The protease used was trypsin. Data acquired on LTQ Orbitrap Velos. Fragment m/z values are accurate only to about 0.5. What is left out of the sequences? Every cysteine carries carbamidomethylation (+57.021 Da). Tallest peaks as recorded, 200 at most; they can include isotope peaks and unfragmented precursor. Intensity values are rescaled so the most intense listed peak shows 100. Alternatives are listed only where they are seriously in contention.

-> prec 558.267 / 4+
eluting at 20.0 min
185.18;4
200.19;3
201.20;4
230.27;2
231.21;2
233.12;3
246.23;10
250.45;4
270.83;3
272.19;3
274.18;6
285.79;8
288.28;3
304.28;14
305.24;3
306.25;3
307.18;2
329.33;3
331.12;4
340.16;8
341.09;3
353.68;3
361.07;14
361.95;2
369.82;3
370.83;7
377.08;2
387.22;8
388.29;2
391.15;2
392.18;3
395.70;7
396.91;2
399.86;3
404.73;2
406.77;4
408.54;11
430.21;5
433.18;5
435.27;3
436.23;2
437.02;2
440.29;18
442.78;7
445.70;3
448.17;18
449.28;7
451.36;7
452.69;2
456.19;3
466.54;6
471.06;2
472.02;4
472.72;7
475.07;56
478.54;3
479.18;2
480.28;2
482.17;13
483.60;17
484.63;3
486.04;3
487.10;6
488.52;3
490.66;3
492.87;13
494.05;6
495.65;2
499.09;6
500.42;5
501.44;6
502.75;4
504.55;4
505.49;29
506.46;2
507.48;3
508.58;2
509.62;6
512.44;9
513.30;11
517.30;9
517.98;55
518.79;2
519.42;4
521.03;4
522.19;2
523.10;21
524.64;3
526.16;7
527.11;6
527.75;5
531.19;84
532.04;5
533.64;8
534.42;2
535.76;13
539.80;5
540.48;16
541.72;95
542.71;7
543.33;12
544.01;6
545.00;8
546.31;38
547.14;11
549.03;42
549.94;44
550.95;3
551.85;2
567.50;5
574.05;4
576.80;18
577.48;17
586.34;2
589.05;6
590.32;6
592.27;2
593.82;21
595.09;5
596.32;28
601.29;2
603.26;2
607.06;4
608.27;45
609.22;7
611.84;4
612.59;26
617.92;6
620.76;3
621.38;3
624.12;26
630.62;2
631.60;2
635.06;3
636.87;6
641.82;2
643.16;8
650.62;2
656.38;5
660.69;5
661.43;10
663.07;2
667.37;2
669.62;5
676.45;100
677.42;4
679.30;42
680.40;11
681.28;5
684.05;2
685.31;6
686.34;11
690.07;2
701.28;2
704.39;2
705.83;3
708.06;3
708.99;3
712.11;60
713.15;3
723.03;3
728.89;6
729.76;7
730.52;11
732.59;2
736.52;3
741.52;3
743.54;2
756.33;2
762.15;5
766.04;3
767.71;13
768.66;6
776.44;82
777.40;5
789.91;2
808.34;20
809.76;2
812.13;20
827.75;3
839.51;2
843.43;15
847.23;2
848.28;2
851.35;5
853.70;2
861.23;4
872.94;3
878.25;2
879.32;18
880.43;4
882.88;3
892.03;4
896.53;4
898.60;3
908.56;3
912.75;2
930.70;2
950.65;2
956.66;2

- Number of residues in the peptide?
  21 residues long.

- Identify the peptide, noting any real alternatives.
    TKIKADPDGPEAQAEACSGER | confident

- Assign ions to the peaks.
  304.28 [y_2] | 340.16 [y_6 2+] | 361.07 [y_3] | 361.95 [y_3 13C] | 440.29 [y_8 2+] | 448.17 [y_4] | 449.28 [y_4 13C] | 475.07 [b_14 3+] | 512.44 [b_10 2+] | 517.98 [b_15 3+] | 541.72 [b_16 3+] | 576.80 [b_11 2+] | 608.27 [y_5] | 609.22 [y_5 13C] | 612.59 [b_12 2+] | 676.45 [b_13 2+] | 679.30 [y_6] | 680.40 [y_6 13C] | 686.34 [b_20 3+] | 712.11 [b_14 2+] | 776.44 [b_15 2+] | 808.34 [y_7] | 812.13 [b_16 2+] | 879.32 [y_8]

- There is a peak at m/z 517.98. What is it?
  The ion b_15 3+ gives the peak at m/z 517.98; it corresponds to the first 15 residues (TKIKADPDGPEAQAE), charge 3+.